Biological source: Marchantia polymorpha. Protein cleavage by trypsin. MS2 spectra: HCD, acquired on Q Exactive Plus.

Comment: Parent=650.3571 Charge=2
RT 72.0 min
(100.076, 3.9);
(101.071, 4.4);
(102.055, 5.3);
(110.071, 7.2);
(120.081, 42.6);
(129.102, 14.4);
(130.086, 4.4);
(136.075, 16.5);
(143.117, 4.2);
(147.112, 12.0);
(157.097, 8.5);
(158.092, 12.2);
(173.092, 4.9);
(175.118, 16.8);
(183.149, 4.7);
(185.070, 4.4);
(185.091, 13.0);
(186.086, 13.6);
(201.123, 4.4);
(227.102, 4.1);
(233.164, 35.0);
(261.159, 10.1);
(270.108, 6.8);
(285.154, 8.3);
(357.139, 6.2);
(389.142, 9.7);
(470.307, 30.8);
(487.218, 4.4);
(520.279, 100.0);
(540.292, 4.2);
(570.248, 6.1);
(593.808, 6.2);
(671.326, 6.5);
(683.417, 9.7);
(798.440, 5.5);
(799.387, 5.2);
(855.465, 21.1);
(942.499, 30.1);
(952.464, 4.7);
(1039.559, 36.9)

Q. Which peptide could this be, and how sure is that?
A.
1) LFPSGDNVPVVR 99%

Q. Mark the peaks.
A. 120.08 (imm. F); 157.10 (internal-PS-28); 158.09 (y1-17); 175.12 (y1); 185.09 (internal-PS); 233.16 (a2); 261.16 (b2); 357.14 (internal-PSGD); 470.31 (y4); 520.28 (y10(2+)); 570.25 (internal-PSGDNV); 593.81 (y11(2+)); 683.42 (y6); 798.44 (y7); 855.47 (y8); 942.50 (y9)